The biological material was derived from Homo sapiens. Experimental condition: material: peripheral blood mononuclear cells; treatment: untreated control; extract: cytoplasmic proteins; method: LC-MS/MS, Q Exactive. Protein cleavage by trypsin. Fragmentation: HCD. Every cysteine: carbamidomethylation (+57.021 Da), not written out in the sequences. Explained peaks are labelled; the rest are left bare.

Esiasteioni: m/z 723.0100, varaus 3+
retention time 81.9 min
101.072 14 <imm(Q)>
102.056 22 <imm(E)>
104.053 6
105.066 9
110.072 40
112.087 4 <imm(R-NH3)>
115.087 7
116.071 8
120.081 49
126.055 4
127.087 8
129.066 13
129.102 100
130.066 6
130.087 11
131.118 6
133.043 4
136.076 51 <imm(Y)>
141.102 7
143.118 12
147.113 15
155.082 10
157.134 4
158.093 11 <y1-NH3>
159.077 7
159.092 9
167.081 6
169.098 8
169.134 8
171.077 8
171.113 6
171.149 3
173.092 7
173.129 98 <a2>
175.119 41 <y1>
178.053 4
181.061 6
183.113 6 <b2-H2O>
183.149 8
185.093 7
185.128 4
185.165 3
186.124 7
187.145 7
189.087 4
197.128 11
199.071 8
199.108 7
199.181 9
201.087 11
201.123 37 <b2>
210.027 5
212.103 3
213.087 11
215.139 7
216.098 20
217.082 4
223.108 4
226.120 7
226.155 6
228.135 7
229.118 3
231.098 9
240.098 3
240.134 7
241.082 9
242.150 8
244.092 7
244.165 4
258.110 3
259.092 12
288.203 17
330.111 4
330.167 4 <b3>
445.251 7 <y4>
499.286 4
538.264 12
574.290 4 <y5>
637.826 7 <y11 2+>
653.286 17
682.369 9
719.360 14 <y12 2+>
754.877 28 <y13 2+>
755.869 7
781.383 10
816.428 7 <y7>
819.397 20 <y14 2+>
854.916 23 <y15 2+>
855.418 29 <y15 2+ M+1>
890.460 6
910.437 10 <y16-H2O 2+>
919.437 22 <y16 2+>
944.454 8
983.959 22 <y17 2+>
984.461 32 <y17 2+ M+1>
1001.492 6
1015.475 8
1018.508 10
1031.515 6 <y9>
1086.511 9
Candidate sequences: {"SLEEAEAYSRSQLEEQAAR": "highly likely"}
Elemental formula: C89H143N27O36
Calculated monoisotopic mass: 2166.0189 Da
Error: -4.9 ppm
Explained intensity: 41%
Cleavages seen: 12 of 18
Protein match: Keratin, type II cytoskeletal 80 (KRT80, Q6KB66)
Neutral mass: 2166.008 Da
Order not shown by the fragments: S1-L2, S9-R10, S11-Q12, L13-E14, Q16-A18